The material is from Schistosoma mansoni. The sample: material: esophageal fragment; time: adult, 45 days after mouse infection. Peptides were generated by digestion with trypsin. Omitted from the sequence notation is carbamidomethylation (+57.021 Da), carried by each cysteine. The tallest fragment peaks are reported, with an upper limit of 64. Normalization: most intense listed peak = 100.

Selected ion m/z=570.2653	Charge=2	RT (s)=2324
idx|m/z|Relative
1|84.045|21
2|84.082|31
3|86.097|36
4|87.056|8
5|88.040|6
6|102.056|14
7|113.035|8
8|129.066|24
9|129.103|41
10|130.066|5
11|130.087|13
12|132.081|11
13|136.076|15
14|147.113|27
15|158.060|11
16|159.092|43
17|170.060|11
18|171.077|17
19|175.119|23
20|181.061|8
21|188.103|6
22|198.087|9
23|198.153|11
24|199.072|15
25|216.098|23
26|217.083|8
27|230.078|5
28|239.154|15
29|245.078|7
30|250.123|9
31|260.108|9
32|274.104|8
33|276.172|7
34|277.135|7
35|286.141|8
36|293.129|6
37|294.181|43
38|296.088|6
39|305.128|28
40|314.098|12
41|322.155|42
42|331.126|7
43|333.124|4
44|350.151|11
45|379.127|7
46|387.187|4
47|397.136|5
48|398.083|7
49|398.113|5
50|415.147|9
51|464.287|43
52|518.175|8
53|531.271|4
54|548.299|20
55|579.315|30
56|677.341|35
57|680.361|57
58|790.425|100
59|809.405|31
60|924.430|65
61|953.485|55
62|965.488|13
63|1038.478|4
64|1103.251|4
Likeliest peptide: TNDETDGLFK
How sure: confident
Elemental formula: C48H74N12O20; Theoretical neutral mass: 1138.5142 Da; Share of listed intensity explained: 48%; Bond coverage: 8 of 9; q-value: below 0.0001; Taxon: Schistosoma mansoni; Neutral mass: 1138.516 Da; Residues the ladder does not order: G7-L8
Assigned peaks:
- 147.113: y_1
- 294.181: y_2
- 464.287: y_4
- 579.315: y_5
- 680.361: y_6
- 809.405: y_7
- 924.430: y_8
- 1038.478: y_9
- 216.098: b_2
- 331.126: b_3
- 129.103: y_1-H2O
- 130.087: y_1-NH3
- 276.172: y_2-H2O
- 198.087: b_2-H2O
- 199.072: b_2-NH3
- 314.098: b_3-NH3
- 188.103: a_2
- 274.104: int. TDG
- 286.141: int. DGL
- 387.187: int. TDGL
- 84.045: immonium E-H2O
- 84.082: immonium K-NH3
- 86.097: immonium L/I
- 87.056: immonium N
- 88.040: immonium D
- 102.056: immonium E